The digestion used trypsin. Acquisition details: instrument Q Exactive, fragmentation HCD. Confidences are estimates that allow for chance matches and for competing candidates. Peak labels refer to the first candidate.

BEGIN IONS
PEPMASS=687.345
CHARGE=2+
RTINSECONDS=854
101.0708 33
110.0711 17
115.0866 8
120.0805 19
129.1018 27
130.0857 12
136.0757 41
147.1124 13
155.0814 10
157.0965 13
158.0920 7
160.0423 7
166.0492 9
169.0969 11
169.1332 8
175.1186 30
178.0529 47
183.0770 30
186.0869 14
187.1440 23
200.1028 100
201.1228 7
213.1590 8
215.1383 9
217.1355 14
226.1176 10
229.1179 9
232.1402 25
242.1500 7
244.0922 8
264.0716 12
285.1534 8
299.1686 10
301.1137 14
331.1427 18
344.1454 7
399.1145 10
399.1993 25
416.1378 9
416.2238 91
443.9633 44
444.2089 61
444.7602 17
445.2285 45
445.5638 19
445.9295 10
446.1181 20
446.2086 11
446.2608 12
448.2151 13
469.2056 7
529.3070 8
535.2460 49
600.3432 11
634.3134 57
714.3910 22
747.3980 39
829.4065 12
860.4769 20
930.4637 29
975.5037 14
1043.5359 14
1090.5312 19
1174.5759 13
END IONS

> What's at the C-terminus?
R = arginine.

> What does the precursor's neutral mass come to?
1372.675 Da; that is (m/z − 1.00728) times 2.

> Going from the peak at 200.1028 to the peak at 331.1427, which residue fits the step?
The distance between the peaks is 131.0399, which fits the residue mass of methionine (M), 131.0405.

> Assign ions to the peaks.
175.1186 y1+ +R | 416.2238 y4+ +PGS | 529.3070 y5+ +I | 600.3432 y6+ +A | 714.3910 y7+ +N | 829.4065 y8+ +D | 930.4637 y9+ +T | 1043.5359 y10+ +L | 1174.5759 y11+ +M | 200.1028 b2+ +AQ | 331.1427 b3+ +M | 158.0920 y1-NH3+ | 399.1993 y4-NH3+ | 183.0770 b2-NH3+ | 299.1686 int. NAI | 301.1137 int. DNA | 444.2089 int. LTDN | 101.0708 imm. Q

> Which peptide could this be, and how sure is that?
AQMLTDNAIPGSR (very high)

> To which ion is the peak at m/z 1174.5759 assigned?
That's y11+ at m/z 1174.5759, in other words the last 11 residues (MLTDNAIPGSR), charge 1+.